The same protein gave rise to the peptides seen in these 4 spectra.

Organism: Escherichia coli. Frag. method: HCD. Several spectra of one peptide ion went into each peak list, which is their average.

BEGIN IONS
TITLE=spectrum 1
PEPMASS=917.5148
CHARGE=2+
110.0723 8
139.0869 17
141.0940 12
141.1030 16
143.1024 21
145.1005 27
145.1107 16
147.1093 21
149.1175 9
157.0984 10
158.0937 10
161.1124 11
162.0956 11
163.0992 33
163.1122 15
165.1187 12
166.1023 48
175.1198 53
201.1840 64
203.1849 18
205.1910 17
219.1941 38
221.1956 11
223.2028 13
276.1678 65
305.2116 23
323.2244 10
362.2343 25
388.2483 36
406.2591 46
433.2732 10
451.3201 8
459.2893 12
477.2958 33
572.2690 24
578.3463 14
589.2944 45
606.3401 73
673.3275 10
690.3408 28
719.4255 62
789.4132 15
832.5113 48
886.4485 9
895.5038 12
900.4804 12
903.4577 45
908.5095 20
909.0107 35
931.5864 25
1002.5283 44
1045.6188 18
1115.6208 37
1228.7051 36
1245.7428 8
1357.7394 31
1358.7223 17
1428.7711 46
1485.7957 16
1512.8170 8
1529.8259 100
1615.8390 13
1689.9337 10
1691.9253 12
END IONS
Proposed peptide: [+304.2054]-TAELLVNVTPSETR [99%]
Annotated peaks: y1 = 175.1198, y2 = 276.1678, y5 = 589.2944, y6 = 690.3408, y7 = 789.4132, y8 = 903.4577, y9 = 1002.5283, y10 = 1115.6208, y11 = 1228.7051, y12 = 1357.7394, y13 = 1428.7711, b1 = 406.2591, b2 = 477.2958, b3 = 606.3401, b4 = 719.4255, b5 = 832.5113, b6 = 931.5864, b7 = 1045.6188, b9 = 1245.7428, y1-NH3 = 158.0937, y5-NH3 = 572.2690, y6-NH3 = 673.3275, b2-H2O = 459.2893, a3 = 578.3463, parent-H2O 2+ = 908.5095, parent-NH3 2+ = 909.0107, intact tag = 305.2116, y12 iso1 = 1358.7223

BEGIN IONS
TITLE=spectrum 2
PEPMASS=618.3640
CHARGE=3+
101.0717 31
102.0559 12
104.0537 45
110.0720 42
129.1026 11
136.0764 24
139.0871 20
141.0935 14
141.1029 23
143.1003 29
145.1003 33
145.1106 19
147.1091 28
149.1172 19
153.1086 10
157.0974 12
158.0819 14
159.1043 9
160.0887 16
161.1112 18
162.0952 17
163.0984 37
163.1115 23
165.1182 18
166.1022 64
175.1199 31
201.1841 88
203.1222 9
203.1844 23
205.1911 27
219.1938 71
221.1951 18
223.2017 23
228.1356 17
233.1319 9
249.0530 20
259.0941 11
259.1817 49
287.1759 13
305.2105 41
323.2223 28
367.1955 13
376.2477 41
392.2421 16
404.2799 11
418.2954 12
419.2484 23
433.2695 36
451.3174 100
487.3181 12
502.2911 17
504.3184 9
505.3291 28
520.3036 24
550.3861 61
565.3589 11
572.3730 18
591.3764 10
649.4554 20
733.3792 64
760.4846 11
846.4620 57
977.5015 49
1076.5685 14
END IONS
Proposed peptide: [+304.2054]-QGQDLMVQVVK[+304.2054] [99%]
Annotated peaks: y1 = 451.3174, y2 = 550.3861, y3 = 649.4554, y6 2+ = 504.3184, b1 = 433.2695, b4 = 733.3792, b5 = 846.4620, b6 = 977.5015, b7 = 1076.5685, y4-NH3 = 760.4846, Imm-Q = 101.0717, Imm-M = 104.0537, intact tag = 305.2105

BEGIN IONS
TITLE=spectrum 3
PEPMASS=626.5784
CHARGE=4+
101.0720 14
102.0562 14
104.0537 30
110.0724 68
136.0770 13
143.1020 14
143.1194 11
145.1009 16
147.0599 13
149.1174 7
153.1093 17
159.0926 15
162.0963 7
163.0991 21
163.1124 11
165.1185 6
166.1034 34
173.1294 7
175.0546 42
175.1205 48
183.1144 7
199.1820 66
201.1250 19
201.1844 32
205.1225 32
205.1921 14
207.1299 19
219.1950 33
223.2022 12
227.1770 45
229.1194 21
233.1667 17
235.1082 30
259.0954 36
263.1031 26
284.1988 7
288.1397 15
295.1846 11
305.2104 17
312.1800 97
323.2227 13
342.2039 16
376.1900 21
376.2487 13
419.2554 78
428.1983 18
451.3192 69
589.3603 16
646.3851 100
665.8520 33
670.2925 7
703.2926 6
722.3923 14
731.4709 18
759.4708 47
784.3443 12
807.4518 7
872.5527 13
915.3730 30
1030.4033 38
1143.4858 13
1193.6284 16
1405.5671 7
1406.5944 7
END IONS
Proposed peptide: [+304.2054]-NLGGIIIIDFIDMNNEDHR [99%]
Annotated peaks: y1 = 175.1205, y2 = 312.1800, y5 = 670.2925, y6 = 784.3443, y7 = 915.3730, y8 = 1030.4033, y9 = 1143.4858, y11 = 1405.5671, y11 2+ = 703.2926, b1 = 419.2554, b3 = 589.3603, b4 = 646.3851, b5 = 759.4708, b6 = 872.5527, a5 = 731.4709, internal GII = 284.1988, internal IID = 342.2039, internal IDF = 376.1900, Imm-E = 102.0562, Imm-M = 104.0537, Imm-H = 110.0724, intact tag = 305.2104

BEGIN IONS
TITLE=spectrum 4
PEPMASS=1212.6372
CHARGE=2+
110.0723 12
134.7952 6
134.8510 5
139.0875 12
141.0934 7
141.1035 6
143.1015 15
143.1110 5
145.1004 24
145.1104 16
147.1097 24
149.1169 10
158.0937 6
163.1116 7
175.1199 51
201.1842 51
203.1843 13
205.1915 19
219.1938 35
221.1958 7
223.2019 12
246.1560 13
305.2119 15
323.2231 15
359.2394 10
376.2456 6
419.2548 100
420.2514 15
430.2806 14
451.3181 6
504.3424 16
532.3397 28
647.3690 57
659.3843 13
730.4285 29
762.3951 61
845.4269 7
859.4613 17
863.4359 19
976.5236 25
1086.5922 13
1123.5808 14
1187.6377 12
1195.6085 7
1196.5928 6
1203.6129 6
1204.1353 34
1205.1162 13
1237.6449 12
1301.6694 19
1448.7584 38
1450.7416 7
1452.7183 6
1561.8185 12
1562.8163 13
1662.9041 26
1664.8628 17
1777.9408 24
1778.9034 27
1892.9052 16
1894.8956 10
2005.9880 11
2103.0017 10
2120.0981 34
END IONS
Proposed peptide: [+304.2054]-NLDDTIFNTNIEATQAIAR [99%]
Annotated peaks: y1 = 175.1199, y2 = 246.1560, y3 = 359.2394, y4 = 430.2806, y6 = 659.3843, y7 = 730.4285, y8 = 859.4613, y10 = 1086.5922, y11 = 1187.6377, y12 = 1301.6694, y13 = 1448.7584, y14 = 1561.8185, y15 = 1662.9041, y16 = 1777.9408, y17 = 1892.9052, y18 = 2005.9880, b1 = 419.2548, b2 = 532.3397, b3 = 647.3690, b4 = 762.3951, b5 = 863.4359, b6 = 976.5236, b7 = 1123.5808, b8 = 1237.6449, b10 = 1452.7183, y1-NH3 = 158.0937, b5-H2O = 845.4269, a2 = 504.3424, parent-H2O 2+ = 1203.6129, parent-NH3 2+ = 1204.1353, intact tag = 305.2119, b1 iso1 = 420.2514, y14 iso1 = 1562.8163

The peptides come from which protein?
Ribonuclease G (rng, P0A9J0).

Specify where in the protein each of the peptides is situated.
TAELLVNVTPSETR (2-15), QGQDLMVQVVK (99-109), NLDDTIFNTNIEATQAIAR (315-333), NLGGIIIIDFIDMNNEDHR (339-357).

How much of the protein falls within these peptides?
Residue count: 63 covered of 489 total (13%).